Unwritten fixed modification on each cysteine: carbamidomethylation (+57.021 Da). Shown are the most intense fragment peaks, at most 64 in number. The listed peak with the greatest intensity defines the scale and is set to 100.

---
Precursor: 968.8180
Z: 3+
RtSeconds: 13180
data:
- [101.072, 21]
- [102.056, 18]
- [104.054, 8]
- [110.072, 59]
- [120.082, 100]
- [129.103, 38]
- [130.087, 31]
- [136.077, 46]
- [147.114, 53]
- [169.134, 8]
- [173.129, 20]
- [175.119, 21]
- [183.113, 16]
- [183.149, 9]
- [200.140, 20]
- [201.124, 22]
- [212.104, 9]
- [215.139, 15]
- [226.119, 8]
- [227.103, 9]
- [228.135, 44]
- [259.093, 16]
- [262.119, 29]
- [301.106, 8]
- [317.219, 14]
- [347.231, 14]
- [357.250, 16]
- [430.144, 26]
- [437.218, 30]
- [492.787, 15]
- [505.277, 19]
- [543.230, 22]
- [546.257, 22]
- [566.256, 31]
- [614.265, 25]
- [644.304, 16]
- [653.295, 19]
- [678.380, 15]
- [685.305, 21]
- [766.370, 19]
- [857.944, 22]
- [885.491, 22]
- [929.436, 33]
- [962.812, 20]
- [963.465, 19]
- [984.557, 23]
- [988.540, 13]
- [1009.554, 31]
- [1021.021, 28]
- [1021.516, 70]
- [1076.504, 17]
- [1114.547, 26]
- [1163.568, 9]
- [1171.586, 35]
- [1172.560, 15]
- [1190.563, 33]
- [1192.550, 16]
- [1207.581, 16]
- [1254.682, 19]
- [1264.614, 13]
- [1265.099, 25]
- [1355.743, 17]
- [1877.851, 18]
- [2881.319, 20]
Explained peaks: 120.08 (F immonium); 110.07 (H immonium); 147.11 (y1); 136.08 (Y immonium); 129.10 (y1-H2O); 929.44 (b8); 1190.56 (b10); 130.09 (y1-NH3); 566.26 (b5); 437.22 (b4); 262.12 (int(FN)); 984.56 (y9); 885.49 (y8); 201.12 (int(SL)); 857.94 (y16^2+); 173.13 (int(SL-CO)); 962.81 (prec-H2O^3+); 1254.68 (y12); 766.37 (b7); 653.30 (b6); 102.06 (E immonium); 1355.74 (y13); 1076.50 (b9); 644.30 (b11^2+); 183.11 (int(SL-H2O)); 678.38 (y13^2+); 1172.56 (b10-H2O); 492.79 (y9^2+); 317.22 (y3); 212.10 (int(NP)); 104.05 (M immonium)
Potential peptides:
1. (+42.01)-ASVHESLYFNPMMTNGVVHANVFGIK, 0.99
Molecular formula: C131H198N34O37S2; Calculated monoisotopic mass: 2903.4099 Da; Bond coverage: 14 of 25; Protein: Anaphase-promoting complex subunit 5 (ANAPC5, Q9UJX4); Measured neutral mass: 2903.432 Da; Order not shown by the fragments: A1-H4, N15-V17, H19-F23, G24-I25

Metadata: The sample originates from Homo sapiens. The peptides come from proteins digested with trypsin. Fragmentation by HCD.